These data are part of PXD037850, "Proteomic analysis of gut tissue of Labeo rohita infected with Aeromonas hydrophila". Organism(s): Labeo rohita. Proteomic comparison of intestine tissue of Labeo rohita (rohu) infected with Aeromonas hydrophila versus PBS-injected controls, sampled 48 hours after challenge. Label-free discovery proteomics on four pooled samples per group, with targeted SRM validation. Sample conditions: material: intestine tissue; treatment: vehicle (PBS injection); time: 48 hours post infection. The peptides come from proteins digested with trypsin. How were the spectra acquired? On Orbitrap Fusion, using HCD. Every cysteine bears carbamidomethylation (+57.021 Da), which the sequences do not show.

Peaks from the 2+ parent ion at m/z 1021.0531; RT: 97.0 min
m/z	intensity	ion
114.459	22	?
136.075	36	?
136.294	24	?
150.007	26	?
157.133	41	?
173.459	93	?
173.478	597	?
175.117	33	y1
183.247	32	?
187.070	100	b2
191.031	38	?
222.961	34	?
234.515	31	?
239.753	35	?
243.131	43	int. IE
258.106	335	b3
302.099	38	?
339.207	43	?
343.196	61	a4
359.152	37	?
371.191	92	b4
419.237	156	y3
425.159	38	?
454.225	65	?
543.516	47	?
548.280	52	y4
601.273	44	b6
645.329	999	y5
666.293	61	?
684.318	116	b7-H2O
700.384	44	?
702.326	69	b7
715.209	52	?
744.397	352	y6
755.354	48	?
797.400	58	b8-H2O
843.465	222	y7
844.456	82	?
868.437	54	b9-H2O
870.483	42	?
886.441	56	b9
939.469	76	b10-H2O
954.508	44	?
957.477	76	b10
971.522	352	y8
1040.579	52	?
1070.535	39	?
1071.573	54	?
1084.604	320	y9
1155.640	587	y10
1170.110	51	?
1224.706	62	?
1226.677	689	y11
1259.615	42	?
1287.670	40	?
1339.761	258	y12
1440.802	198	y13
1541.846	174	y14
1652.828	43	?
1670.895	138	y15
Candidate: GEAIETTLAALQVVPEPFR
Confidence in the match: 0.99
Not ruled out: n/a
Formula: C92H149N23O29
Theoretical neutral mass: 2040.0892 Da
Error: +1.2 ppm
Order not fixed by the main ion series: G1-E2, P17-F18